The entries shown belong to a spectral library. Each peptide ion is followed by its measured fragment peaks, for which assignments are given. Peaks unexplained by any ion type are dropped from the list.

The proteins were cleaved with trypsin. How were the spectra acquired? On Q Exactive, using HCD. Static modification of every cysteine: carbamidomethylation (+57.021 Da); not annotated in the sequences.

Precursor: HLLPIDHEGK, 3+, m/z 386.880
110.072;100 (Imm-H)
129.102;19 (y1-H2O)
130.086;10 (y1-NH3)
147.113;11 (y1)
199.181;18 (internal LL-CO)
204.134;7 (y2)
223.155;25 (a2)
225.098;4 (internal DH-CO)
227.175;4 (internal LL)
235.622;8 (y4(2+))
239.116;5 (internal HE-CO)
251.150;40 (b2)
253.093;16 (internal DH)
267.109;10 (internal HE)
315.166;13 (y3-H2O)
326.172;4 (internal PID)
333.177;9 (y3)
336.196;4 (b6-H2O(2+))
346.224;31 (b3-H2O)
364.128;4 (internal DHE-H2O)
364.235;41 (b3)
382.135;15 (internal DHE)
398.202;14 (y7(2+))
461.288;6 (b4)
463.230;3 (internal PIDH)
470.235;16 (y4)
567.251;5 (y5-H2O)
585.263;19 (y5)
592.276;7 (internal PIDHE)
671.386;23 (b6-H2O)
689.396;5 (b6)
698.343;8 (y6)
777.385;4 (y7-H2O)
795.396;11 (y7)
P(correct): 99%

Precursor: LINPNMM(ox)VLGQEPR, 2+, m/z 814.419
175.119;20 (y1)
199.180;73 (a2)
212.103;60 (internal NP)
227.175;56 (b2)
272.171;48 (y2)
341.220;33 (b3)
586.295;86 (y5)
644.312;53 (y11(2+))
699.373;95 (y6)
798.443;38 (y7)
881.481;40 (y8-CH4SO)
945.485;23 (y8)
1076.509;44 (y9)
1223.616;100 (y11-CH4SO)
1287.598;51 (y11)
P(correct): 95%

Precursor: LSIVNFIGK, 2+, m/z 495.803
120.081;63 (Imm-F)
129.103;36 (y1-H2O)
130.086;15 (y1-NH3)
147.113;13 (y1)
173.128;87 (a2)
183.114;22 (b2-H2O)
185.165;14 (internal IV-CO)
186.124;15 (y2-H2O)
201.124;68 (b2)
204.134;44 (y2)
213.160;11 (internal IV)
214.119;22 (internal VN)
234.125;13 (internal NF-CO)
262.118;22 (internal NF)
296.198;13 (b3-H2O)
317.219;43 (y3)
327.202;19 (internal IVN)
361.187;41 (internal VNF)
375.205;17 (internal NFI)
446.277;19 (y4-H2O)
464.287;26 (y4)
474.270;26 (internal IVNF)
561.303;29 (y5-NH3)
578.332;74 (y5)
677.397;100 (y6)
790.479;49 (y7)
877.510;75 (y8)
P(correct): 99%